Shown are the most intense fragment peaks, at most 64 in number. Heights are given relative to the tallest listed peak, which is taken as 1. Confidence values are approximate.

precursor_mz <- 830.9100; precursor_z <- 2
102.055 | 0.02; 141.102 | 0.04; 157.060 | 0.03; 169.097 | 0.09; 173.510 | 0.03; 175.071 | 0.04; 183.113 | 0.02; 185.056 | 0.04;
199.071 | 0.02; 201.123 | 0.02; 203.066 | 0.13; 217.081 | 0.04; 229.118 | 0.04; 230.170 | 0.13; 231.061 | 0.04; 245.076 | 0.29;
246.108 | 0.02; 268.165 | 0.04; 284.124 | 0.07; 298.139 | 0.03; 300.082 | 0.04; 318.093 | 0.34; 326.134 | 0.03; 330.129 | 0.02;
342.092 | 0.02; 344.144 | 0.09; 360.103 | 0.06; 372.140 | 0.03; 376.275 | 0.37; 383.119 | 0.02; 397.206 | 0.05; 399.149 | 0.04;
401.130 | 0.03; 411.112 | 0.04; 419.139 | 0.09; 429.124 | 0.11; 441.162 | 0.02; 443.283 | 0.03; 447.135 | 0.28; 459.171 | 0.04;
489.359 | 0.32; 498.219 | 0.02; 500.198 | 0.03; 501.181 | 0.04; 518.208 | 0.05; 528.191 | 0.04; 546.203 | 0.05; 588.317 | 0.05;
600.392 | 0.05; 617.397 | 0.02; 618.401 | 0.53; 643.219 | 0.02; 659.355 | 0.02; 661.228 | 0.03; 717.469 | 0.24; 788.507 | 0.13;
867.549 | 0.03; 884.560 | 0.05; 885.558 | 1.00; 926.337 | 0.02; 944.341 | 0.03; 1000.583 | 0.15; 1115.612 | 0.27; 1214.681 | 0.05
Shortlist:
* SDDEVDDPAVELK(tmt) | confident, 99%
Precursor mass error: +0.7 ppm
Backbone bonds with an ion: 11 of 12
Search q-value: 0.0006
Organism: Homo sapiens
Peaks accounted for:
- 885.56: y_6
- 618.40: y_3
- 376.28: y_1
- 318.09: b_3
- 489.36: y_2
- 245.08: internal DE
- 447.14: b_4
- 1115.61: y_8
- 717.47: y_4
- 1000.58: y_7
- 788.51: y_5
- 230.17: intact tag
- 203.07: b_2
- 429.12: b_4-H2O
- 344.14: internal DEV
- 169.10: internal PA
- 419.14: a_4
- 284.12: internal DPA
- 360.10: internal DDE
- 518.21: a_5
- 600.39: y_3-H2O
- 546.20: b_5
- 397.21: internal PAVE
- 1214.68: y_9
- 459.17: internal DDEV
- 268.17: internal PAV
- 300.08: b_3-H2O
- 217.08: internal DE-CO
- 231.06: internal DD
- 528.19: b_5-H2O
- 185.06: b_2-H2O
- 229.12: internal EV
- 141.10: internal PA-CO
- 175.07: a_2
- 399.15: internal DDPA
- 443.28: y_6^2
- 326.13: internal DEV-H2O
- 661.23: b_6
- 867.55: y_6-H2O
- 944.34: b_9
- 342.09: internal DDE-H2O
- 201.12: internal EV-CO
- 330.13: internal VDD
- 102.06: E immonium
- 926.34: b_9-H2O
- 643.22: b_6-H2O

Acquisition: Sample source (organism): Homo sapiens. The sample: material: pituitary tumour tissue; clinical group: non-functioning pituitary tumour; extract: TiO2 phosphopeptide enrichment; tmt channels: non-invasive/non-recurrent (126), invasive (127, 129), recurrent (130); fraction: bRPLC fraction 12. The digestion used trypsin. The measurements used LTQ Orbitrap as the mass spectrometer and HCD for fragmentation.